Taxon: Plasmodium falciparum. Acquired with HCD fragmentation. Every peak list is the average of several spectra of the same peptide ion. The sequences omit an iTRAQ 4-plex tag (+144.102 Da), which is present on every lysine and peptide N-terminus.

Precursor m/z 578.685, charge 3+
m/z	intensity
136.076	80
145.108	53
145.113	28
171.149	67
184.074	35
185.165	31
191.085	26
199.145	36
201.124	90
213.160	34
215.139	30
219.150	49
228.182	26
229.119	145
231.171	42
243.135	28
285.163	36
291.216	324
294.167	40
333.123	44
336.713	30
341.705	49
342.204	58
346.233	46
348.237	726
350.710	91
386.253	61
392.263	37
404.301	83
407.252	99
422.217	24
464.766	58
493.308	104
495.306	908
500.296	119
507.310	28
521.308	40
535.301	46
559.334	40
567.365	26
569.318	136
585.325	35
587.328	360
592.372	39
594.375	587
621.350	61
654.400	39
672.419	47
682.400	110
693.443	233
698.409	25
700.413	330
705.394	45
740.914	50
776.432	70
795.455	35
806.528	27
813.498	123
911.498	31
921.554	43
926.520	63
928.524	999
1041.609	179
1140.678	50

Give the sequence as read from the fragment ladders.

The neutral mass calculated from the precursor m/z 578.685 and charge 3+ is 1733.033 Da.

y ladder, read from the C-terminal end, beginning with water plus a proton (19.018):
y1 291.216: +272.198 = K(+144.10)
y2 348.237: +57.021 = G
y3 495.306: +147.069 = F
y4 594.375: +99.069 = V
y5 693.443: +99.068 = V
y6 806.528: +113.085 = L/I
y7 921.554: +115.026 = D
Taking the last y ion from MH+ leaves 812.49 = a stretch that the mass alone does not identify

b series | from N-terminus | start H+ (1.007):
b? 386.253: +385.246 = a gap that may be L/I + Q, after taking off the terminal +144.10 (this step gives no order)
b? 500.296: +114.043 = N
b? 587.328: +87.032 = S
b? 700.413: +113.085 = L/I
b? 813.498: +113.085 = L/I
b? 928.524: +115.026 = D
b? 1041.609: +113.085 = L/I
b? 1140.678: +99.069 = V

That gives [385.246]NSLLDLVVFGK; these steps do not settle the rest. L is written for L/I.

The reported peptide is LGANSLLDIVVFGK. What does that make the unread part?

(itraq4)-LGA accounts for the 385.246 gap (calc. 385.245).
Whole peptide: calculated 1733.033 Da, measured 1733.033.

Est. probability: 99%
Ion assignments: 145.108 whole tag; 171.149 internal-VV-CO; 185.165 internal-IV-CO; 199.145 internal-VV; 201.124 internal-SL; 213.160 internal-IV; 229.119 internal-LD; 291.216 y(1); 342.204 internal-LLD; 348.237 y(2); 386.253 b(3); 495.306 y(3); 500.296 b(4); 559.334 a(5); 569.318 b(5)-H2O; 587.328 b(5); 594.375 y(4); 672.419 a(6); 682.400 b(6)-H2O; 693.443 y(5); 700.413 b(6); 806.528 y(6); 813.498 b(7); 911.498 b(8)-NH3; 921.554 y(7); 928.524 b(8); 1041.609 b(9); 1140.678 b(10)